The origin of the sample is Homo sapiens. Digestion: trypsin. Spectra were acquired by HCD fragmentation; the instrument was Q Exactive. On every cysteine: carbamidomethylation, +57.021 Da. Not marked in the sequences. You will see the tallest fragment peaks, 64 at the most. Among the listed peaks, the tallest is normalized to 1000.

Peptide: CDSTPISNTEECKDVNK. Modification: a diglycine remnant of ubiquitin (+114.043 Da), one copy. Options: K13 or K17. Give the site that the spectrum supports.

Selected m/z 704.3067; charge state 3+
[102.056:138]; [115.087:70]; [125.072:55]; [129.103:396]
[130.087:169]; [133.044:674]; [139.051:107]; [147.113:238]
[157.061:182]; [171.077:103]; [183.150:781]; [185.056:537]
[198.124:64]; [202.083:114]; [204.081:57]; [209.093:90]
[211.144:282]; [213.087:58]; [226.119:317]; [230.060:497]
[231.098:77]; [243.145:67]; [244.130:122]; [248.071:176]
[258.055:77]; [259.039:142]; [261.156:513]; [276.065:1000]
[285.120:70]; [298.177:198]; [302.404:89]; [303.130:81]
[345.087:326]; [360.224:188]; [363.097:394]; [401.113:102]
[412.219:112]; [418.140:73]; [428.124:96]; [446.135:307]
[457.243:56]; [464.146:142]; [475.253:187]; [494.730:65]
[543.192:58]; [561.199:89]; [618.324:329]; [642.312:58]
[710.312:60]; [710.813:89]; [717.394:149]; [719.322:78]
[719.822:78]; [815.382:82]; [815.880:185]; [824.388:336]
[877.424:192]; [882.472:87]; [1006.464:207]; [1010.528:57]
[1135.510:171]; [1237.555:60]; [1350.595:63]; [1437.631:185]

The assignment to K13 agrees with y1 at 147.113, y3 at 360.224 and y4 at 475.253, while the assignment to K17 does not. K13 bears the modification, and the peptide is CDSTPISNTEECK[+114.0429]DVNK.

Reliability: 99%
Annotation: y1 147.113, y2 261.156, y3 360.224, y4 475.253, y5 717.394, y6 877.424, y7 1006.464, y8 1135.510, y10 1350.595, y11 1437.631, y11 2+ 719.322, y13 2+ 824.388, b2 276.065, b3 363.097, b4 464.146, b5 561.199, y1-H2O 129.103, y1-NH3 130.087, y2-H2O 243.145, y2-NH3 244.130, y4-H2O 457.243, y7-H2O 2+ 494.730, y11-H2O 2+ 710.312, y11-NH3 2+ 710.813, y13-H2O 2+ 815.382, y13-NH3 2+ 815.880, b2-H2O 258.055, b3-H2O 345.087, b4-H2O 446.135, b5-H2O 543.192, a1 133.044, a2 248.071, internal PI-CO 183.150, internal SN 202.083, internal PI 211.144, internal TE-H2O 213.087, internal TE 231.098, internal SNT-H2O 285.120, internal PIS 298.177, internal SNT 303.130, internal PISN 412.219, internal PISNTE 642.312, Imm-E 102.056, y11 2+ 13C 719.822